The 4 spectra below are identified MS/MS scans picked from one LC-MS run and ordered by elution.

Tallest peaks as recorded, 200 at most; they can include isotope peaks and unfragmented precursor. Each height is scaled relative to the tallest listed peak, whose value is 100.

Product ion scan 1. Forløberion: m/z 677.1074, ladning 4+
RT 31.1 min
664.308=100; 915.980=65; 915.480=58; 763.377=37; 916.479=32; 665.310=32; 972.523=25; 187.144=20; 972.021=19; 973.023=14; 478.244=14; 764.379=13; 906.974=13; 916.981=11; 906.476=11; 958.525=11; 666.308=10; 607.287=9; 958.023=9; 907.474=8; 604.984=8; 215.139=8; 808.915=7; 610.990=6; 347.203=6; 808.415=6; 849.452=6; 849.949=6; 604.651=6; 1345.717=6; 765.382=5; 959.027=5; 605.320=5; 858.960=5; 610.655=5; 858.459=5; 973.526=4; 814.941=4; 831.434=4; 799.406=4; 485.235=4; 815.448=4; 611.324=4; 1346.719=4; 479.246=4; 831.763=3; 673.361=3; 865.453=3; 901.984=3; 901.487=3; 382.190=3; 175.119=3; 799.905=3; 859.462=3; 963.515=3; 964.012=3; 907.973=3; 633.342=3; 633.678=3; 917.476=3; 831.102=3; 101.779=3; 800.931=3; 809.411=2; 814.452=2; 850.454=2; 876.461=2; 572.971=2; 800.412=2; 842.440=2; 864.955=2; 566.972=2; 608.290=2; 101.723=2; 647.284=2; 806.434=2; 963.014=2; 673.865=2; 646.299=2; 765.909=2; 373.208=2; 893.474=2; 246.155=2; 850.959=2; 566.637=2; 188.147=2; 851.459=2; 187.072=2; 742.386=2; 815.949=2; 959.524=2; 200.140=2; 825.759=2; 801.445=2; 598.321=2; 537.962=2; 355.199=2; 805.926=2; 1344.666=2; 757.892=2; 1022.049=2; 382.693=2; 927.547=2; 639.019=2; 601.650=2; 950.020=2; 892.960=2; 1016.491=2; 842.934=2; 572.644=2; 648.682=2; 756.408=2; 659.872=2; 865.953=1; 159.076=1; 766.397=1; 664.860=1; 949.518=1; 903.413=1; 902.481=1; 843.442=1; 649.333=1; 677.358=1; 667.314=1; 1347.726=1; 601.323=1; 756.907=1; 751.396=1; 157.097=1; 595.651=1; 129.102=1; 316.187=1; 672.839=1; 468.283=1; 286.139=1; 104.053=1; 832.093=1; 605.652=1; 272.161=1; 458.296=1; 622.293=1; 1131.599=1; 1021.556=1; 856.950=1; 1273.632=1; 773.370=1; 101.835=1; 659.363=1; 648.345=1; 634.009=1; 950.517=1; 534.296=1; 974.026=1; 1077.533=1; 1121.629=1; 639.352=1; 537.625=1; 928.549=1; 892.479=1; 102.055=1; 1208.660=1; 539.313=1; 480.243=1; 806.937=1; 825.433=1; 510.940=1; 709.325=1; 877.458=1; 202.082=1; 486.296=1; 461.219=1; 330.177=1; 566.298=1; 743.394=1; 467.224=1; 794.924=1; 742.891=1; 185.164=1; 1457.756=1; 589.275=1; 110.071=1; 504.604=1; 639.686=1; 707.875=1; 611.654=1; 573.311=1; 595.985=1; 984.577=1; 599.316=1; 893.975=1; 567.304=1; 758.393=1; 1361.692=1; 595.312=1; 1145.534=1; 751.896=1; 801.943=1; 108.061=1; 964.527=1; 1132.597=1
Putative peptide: TITGIAKEIGHSHPSVSNIVGEMTAR - high
Calculated mass: 2704.3966 Da; Error: +1.4 ppm; Cleavages seen: 19 of 25; Stretches of unproven order: T1-I2, A6-I9, P14-V16
What each peak is: immonium E at 102.055 | immonium M at 104.053 | immonium H at 110.071 | internal VG-CO at 129.102 | internal VG at 157.097 | internal TG at 159.076 | y1 at 175.119 | internal GE at 187.072 | a2 at 187.144 | a2 isotope at 188.147 | internal AK at 200.140 | internal SN at 202.082 | b2 at 215.139 | y2 at 246.155 | internal ITG at 272.161 | internal VGE at 286.139 | b3 at 316.187 | y3-NH3 at 330.177 | y3 at 347.203 | b4-H2O at 355.199 | b4 at 373.208 | y7++ at 382.190 | y7++ isotope at 382.693 | a5 at 458.296 | y4-NH3 at 461.219 | b5-H2O at 468.283 | y4 at 478.244 | y4 isotope at 479.246 | internal PSVSN at 485.235 | b5 at 486.296 | b6-H2O at 539.313 | b17+++ at 572.644 | y5-H2O at 589.275 | internal PSVSNI at 598.321 | y5 at 607.287 | y5 isotope at 608.290 | b18+++ at 610.655 | b18+++ isotope at 610.990 | b18+++ 2nd isotope at 611.324 | b18+++ 3rd isotope at 611.654 | y6-H2O at 646.299 | y6-NH3 at 647.284 | b19+++ at 648.345 | b19+++ isotope at 648.682 | y6 at 664.308 | y6 isotope at 665.310 | y6 2nd isotope at 666.308 | y6 3rd isotope at 667.314 | b13++ at 673.361 | b13++ isotope at 673.865 | b15-H2O++ at 756.408 | b15-H2O++ isotope at 756.907 | y7 at 763.377 | y7 isotope at 764.379 | y7 2nd isotope at 765.382 | b16-NH3++ at 806.434 | b16-NH3++ isotope at 806.937 | b16++ at 814.941 | b16++ isotope at 815.448 | b16++ 2nd isotope at 815.949 | y24+++ at 831.102 | y24+++ isotope at 831.434 | y24+++ 2nd isotope at 831.763 | y24+++ 3rd isotope at 832.093 | b17-H2O++ at 849.452 | b17-H2O++ isotope at 849.949 | b17-H2O++ 2nd isotope at 850.454 | b17-H2O++ 3rd isotope at 850.959 | b17++ at 858.459 | b17++ isotope at 858.960 | b17++ 2nd isotope at 859.462 | y8 at 876.461 | y8 isotope at 877.458 | b18-H2O++ at 906.476 | b18-H2O++ isotope at 906.974 | b18-H2O++ 2nd isotope at 907.474 | b18-H2O++ 3rd isotope at 907.973 | b18++ at 915.480 | b18++ isotope at 915.980 | b18++ 2nd isotope at 916.479 | b18++ 3rd isotope at 916.981 | b9 at 927.547 | b9 isotope at 928.549 | b19-H2O++ at 963.014 | b19-NH3++ at 963.515 | b19-NH3++ isotope at 964.012 | b19++ at 972.021 | b19++ isotope at 972.523 | b19++ 2nd isotope at 973.023 | b19++ 3rd isotope at 973.526 | b10 at 984.577 | b20++ at 1021.556 | b20++ isotope at 1022.049 | y10 at 1077.533 | b11 at 1121.629 | b12 at 1208.660 | b13 at 1345.717 | b13 isotope at 1346.719 | b13 2nd isotope at 1347.726

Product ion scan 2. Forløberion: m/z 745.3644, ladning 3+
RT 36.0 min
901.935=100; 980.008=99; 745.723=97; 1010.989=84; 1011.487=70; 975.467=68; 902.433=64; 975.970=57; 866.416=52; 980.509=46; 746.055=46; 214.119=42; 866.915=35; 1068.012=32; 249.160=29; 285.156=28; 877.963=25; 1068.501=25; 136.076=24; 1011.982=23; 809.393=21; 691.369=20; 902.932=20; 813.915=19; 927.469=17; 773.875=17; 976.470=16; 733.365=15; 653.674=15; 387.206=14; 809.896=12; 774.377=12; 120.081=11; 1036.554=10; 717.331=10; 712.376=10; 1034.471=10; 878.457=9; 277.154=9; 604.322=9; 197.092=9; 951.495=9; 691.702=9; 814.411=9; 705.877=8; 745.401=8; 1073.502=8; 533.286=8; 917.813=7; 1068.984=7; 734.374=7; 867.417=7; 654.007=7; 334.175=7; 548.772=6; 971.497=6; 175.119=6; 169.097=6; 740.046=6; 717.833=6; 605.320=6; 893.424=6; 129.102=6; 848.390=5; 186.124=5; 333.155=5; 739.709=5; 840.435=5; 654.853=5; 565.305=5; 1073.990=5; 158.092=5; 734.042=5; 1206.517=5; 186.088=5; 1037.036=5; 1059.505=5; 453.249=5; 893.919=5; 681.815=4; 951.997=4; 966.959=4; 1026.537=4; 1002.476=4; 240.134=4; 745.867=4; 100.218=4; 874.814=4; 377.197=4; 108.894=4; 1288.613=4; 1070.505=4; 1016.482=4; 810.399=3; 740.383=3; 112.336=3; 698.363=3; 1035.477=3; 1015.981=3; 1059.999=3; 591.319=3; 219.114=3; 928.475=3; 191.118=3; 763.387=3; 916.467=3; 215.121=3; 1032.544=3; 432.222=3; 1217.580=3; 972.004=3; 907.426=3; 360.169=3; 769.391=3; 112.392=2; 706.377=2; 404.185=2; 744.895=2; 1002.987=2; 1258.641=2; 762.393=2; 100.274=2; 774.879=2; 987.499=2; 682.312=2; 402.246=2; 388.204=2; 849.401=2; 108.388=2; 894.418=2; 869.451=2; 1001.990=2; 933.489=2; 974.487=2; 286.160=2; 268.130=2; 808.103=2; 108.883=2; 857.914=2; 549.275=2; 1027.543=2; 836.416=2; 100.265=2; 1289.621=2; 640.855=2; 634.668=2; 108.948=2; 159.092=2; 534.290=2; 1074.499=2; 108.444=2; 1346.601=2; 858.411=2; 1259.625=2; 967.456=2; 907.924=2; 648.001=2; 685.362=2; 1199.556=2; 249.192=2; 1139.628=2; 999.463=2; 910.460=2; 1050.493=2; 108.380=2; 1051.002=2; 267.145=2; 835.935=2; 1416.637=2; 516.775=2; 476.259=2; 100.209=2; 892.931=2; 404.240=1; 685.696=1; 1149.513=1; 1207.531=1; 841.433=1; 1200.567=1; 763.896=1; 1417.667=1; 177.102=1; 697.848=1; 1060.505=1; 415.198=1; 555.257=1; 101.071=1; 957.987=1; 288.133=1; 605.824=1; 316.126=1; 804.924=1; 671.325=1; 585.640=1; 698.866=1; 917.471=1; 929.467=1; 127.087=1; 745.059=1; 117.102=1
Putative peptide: VNAFANALARGDWDEAGVAMR - high
Calculated mass: 2233.0698 Da; Error: +0.7 ppm; Cleavages seen: 18 of 20; Stretches of unproven order: G11-D12, A19-M20
What each peak is: immonium F at 120.081 | y1-NH3 at 158.092 | immonium W at 159.092 | y1 at 175.119 | internal NA at 186.088 | a2 at 186.124 | internal AF-CO at 191.118 | b2-NH3 at 197.092 | b2 at 214.119 | b2 isotope at 215.121 | internal AF at 219.114 | y5++ at 267.145 | b3-NH3 at 268.130 | b3 at 285.156 | b3 isotope at 286.160 | internal NAF at 333.155 | y3-NH3 at 360.169 | y3 at 377.197 | b4-NH3 at 415.198 | b4 at 432.222 | y4 at 476.259 | y5 at 533.286 | y5 isotope at 534.290 | y6 at 604.322 | y6 isotope at 605.320 | y12++ at 681.815 | y12++ isotope at 682.312 | y13++ at 717.331 | y13++ isotope at 717.833 | y7 at 733.365 | y7 isotope at 734.374 | y14++ at 773.875 | y14++ isotope at 774.377 | y14++ 2nd isotope at 774.879 | y15++ at 809.393 | y15++ isotope at 809.896 | y15++ 2nd isotope at 810.399 | y8 at 848.390 | y8 isotope at 849.401 | y16++ at 866.416 | y16++ isotope at 866.915 | y16++ 2nd isotope at 867.417 | y17-H2O++ at 892.931 | y17-NH3++ at 893.424 | y17-NH3++ isotope at 893.919 | y17-NH3++ 2nd isotope at 894.418 | y17++ at 901.935 | y17++ isotope at 902.433 | y17++ 2nd isotope at 902.932 | y18-NH3++ at 966.959 | y18-NH3++ isotope at 967.456 | y18++ at 975.467 | y18++ isotope at 975.970 | y18++ 2nd isotope at 976.470 | y19-NH3++ at 1002.476 | y19-NH3++ isotope at 1002.987 | y19++ at 1010.989 | y19++ isotope at 1011.487 | y19++ 2nd isotope at 1011.982 | y9 at 1034.471 | y9 isotope at 1035.477 | y20++ at 1068.012 | y11 at 1206.517 | y13-NH3 at 1416.637
Likely also present: YLGFKTDRDIVSQFYNIR (3+), giving b2 at 277.154 | b3 at 334.175 | y3 at 402.246 | y4 at 565.305 | y5 at 712.376 | y6 at 840.435 | y7 at 927.469 | y8 at 1026.537 | y9 at 1139.628

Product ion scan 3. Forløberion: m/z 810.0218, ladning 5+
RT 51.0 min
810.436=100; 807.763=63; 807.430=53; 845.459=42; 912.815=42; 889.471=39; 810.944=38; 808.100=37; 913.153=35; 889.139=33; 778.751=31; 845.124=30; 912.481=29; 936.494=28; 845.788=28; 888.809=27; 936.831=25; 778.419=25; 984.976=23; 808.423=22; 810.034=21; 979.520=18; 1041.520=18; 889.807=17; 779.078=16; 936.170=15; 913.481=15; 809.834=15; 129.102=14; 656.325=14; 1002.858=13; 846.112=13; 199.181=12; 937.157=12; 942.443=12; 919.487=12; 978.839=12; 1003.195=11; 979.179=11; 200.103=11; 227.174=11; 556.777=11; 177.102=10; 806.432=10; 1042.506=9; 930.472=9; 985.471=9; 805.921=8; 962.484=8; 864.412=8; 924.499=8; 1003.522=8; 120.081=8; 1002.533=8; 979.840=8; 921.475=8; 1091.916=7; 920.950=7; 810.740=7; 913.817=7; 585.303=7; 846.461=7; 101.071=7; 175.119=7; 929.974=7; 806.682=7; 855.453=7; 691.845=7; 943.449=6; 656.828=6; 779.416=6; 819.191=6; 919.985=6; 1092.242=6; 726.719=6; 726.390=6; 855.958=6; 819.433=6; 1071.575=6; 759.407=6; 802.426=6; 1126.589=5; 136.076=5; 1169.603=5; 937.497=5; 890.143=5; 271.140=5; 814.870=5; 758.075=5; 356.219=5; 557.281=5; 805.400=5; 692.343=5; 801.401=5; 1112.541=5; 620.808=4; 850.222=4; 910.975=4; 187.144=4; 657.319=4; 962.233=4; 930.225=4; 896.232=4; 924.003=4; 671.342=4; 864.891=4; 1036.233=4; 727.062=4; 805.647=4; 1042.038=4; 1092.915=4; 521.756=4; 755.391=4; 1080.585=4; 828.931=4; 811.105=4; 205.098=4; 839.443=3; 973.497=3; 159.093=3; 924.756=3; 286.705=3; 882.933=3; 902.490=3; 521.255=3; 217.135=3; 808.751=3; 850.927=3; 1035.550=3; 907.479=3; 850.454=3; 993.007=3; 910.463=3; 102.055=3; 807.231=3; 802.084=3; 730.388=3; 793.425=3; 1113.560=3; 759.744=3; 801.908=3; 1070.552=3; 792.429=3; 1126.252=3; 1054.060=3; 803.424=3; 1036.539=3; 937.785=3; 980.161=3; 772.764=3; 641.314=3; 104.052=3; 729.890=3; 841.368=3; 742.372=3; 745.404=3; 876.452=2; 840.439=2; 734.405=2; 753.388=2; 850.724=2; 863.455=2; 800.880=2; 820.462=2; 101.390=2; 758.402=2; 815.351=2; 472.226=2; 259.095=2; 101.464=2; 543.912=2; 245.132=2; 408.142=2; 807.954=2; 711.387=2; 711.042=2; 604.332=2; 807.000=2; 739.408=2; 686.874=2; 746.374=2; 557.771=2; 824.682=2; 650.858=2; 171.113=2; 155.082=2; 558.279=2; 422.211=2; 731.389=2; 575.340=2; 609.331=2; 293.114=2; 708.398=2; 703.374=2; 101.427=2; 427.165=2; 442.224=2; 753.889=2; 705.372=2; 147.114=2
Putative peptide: IIEWECPAVAQAAMISGVAQSPIRDMEAYTLELRKR - fairly high
Calculated mass: 4045.0587 Da; Error: +3.4 ppm; Cleavages seen: 18 of 35; Stretches of unproven order: W4-E5, C6-A8, A19-D25, M26-E27, A28-E32, L33-K35
What each peak is: immonium Q at 101.071 | immonium E at 102.055 | immonium M at 104.052 | immonium Y at 136.076 | immonium W at 159.093 | internal AV at 171.113 | y1 at 175.119 | a2 at 199.181 | internal AQ at 200.103 | internal MI-CO at 217.135 | b2 at 227.174 | internal MI at 245.132 | internal AQA at 271.140 | y4++ at 286.705 | b3 at 356.219 | y9++ at 575.340 | b5 at 671.342 | y11++ at 705.372 | y18+++ at 726.390 | y18+++ isotope at 726.719 | y19+++ at 759.407 | y19+++ isotope at 759.744 | y20+++ at 778.419 | y20+++ isotope at 778.751 | prec-H2O^5 at 806.432 | y21+++ at 807.430 | y21+++ isotope at 807.763 | y21+++ 2nd isotope at 808.100 | y22+++ at 845.124 | y22+++ isotope at 845.459 | y22+++ 2nd isotope at 845.788 | y23+++ at 888.809 | y23+++ isotope at 889.139 | y23+++ 2nd isotope at 889.471 | y23+++ 3rd isotope at 889.807 | y24+++ at 912.481 | y24+++ isotope at 912.815 | y24+++ 2nd isotope at 913.153 | y24+++ 3rd isotope at 913.481 | y25+++ at 936.170 | b8 at 942.443 | b8 isotope at 943.449 | y26+++ at 978.839 | y26+++ isotope at 979.179 | y26+++ 2nd isotope at 979.520 | y27+++ at 1002.533 | y28+++ at 1035.550 | b9 at 1041.520 | y18-NH3++ at 1080.585 | b10 at 1112.541

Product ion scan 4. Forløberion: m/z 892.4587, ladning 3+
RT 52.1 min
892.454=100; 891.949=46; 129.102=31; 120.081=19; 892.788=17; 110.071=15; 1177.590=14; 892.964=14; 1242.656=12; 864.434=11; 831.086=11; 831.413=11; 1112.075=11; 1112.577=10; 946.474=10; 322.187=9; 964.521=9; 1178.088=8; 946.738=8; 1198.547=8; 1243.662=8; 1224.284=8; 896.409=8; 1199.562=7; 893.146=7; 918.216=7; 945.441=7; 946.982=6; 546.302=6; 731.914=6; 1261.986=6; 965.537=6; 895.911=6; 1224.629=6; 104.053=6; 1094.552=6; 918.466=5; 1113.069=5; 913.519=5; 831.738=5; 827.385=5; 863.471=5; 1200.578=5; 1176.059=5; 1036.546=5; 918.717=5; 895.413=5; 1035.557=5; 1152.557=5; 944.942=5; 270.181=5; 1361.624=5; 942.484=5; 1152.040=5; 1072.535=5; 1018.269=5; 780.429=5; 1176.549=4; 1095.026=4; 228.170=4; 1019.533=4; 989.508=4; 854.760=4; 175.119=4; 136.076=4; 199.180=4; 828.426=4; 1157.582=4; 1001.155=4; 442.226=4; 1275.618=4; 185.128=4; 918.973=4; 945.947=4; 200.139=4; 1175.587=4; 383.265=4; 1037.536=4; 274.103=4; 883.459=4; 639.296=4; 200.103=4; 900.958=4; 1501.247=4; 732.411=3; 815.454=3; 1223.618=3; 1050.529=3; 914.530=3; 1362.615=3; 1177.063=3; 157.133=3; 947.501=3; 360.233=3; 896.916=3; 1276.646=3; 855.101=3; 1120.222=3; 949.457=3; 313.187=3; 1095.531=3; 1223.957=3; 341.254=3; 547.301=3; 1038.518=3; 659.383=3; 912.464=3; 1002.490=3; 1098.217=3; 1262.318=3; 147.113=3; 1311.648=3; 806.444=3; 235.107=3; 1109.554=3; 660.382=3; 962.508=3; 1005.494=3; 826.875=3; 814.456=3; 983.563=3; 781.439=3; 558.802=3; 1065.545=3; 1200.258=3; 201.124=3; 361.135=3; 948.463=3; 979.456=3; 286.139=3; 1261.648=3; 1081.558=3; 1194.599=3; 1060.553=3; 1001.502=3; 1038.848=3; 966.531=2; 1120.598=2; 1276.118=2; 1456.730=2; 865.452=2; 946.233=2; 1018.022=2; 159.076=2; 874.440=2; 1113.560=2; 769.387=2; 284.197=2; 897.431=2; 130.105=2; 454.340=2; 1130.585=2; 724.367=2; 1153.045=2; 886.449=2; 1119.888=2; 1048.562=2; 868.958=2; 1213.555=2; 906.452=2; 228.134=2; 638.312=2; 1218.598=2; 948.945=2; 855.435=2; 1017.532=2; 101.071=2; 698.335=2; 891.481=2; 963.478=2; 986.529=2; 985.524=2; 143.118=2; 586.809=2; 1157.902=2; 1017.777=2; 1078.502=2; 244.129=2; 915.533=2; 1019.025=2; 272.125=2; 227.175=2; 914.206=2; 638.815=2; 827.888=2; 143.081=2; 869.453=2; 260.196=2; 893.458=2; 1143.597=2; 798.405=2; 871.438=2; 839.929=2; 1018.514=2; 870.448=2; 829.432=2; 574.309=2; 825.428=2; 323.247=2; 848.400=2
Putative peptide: IAHMGELTMNDMRSITSSIVDILK - fairly high
Calculated mass: 2674.3492 Da; Error: +1.9 ppm; Cleavages seen: 12 of 23; Stretches of unproven order: G5-E6, T8-D11, M12-S17, S18-V20
What each peak is: immonium M at 104.053 | immonium H at 110.071 | y1-H2O at 129.102 | y1-H2O isotope at 130.105 | y1 at 147.113 | a2 at 157.133 | b2 at 185.128 | y2 at 260.196 | b3 at 322.187 | b6 at 639.296 | y13++ at 731.914 | y13++ isotope at 732.411 | y14-H2O++ at 780.429 | y22+++ at 831.086 | y22+++ isotope at 831.413 | y23+++ at 854.760 | y23+++ isotope at 855.101 | y23+++ 2nd isotope at 855.435 | prec-H2O+++ at 886.449 | prec+++ at 892.454 | prec+++ isotope at 892.788 | b17++ at 944.942 | b17++ isotope at 945.441 | b17++ 2nd isotope at 945.947 | y17++ at 962.508 | b18-H2O++ at 979.456 | b20++ at 1094.552 | y20++ at 1112.075 | y20++ isotope at 1112.577 | b21++ at 1152.040 | y21++ at 1177.590 | y21++ isotope at 1178.088 | b11 at 1213.555

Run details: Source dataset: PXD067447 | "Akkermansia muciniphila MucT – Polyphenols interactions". Sample source (organism): Akkermansia muciniphila ATCC BAA-835. The sample: strain: MucT (ATCC BAA-835); material: cells; medium: basal medium; treatment: vehicle control; time: 12 h. Proteins were digested with trypsin. Fragmentation by HCD; spectra measured on Orbitrap Exploris 480.